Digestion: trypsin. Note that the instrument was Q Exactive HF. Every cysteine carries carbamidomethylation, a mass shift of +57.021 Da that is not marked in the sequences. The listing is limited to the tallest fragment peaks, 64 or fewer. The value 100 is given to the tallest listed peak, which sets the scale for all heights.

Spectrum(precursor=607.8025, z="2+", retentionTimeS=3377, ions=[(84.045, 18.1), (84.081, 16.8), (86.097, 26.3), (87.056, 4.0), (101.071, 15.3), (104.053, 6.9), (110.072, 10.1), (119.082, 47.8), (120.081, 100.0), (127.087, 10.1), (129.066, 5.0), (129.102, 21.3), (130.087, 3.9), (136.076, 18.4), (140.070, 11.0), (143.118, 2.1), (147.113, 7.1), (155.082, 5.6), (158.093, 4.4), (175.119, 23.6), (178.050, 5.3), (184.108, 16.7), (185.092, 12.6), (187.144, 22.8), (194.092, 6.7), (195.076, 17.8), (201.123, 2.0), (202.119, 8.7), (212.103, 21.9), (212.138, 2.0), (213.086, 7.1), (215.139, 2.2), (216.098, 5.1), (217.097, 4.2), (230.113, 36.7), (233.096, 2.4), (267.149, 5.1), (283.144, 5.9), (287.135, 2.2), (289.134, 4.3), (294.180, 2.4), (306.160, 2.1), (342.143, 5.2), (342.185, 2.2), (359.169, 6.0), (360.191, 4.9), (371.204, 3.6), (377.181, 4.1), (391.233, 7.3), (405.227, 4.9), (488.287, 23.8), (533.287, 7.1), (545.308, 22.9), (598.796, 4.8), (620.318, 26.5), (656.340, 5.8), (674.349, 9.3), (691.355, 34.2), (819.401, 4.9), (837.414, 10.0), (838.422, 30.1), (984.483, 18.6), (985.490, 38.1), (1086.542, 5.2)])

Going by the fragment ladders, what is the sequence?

Converting the precursor at m/z 607.8025 (2+) to neutral mass gives 1213.590 Da.

Reading the y ions from the C-terminus, with water plus a proton (19.018) as the start:
y1 175.119: +156.101 = R
y2 306.160: +131.041 = M
y3 405.227: +99.067 = V
y4 533.287: +128.060 = Q
y5 620.318: +87.031 = S
y6 691.355: +71.037 = A
y7 838.422: +147.067 = F
y8 985.490: +147.068 = F
y9 1086.542: +101.052 = T
Whole peptide (MH+) minus the last y ion: 128.06 = Q

From the N-terminus, the b series, with one proton (1.007) as its origin:
b2 230.113: +229.106 = perhaps Q + T (order unknown)
b3 377.181: +147.068 = F

The peptide comes out as QTFFASQVMR, calculated mass 1213.591 Da.

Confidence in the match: confident
Peak annotations: 120.081: imm F, 985.490: y8, 230.113: b2, 691.355: y6, 838.422: y7, 620.318: y5, 175.119: y1, 212.103: b2-H2O, 84.045: imm Q-NH3, 101.071: a1, 202.119: a2, 213.086: b2-NH3, 533.287: y4, 104.053: imm M, 359.169: b3-H2O, 1086.542: y9, 216.098: internal SQ, 405.227: y3, 598.796: parent-H2O(2+), 158.093: y1-NH3, 289.134: y2-NH3, 377.181: b3, 287.135: internal ASQ, 306.160: y2
Likely also present: TQFYEGPPFK [z=2] - 147.113: y1, 294.180: y2, 391.233: y3, 488.287: y4, 545.308: y5, 674.349: y6, 837.414: y7, 984.483: y8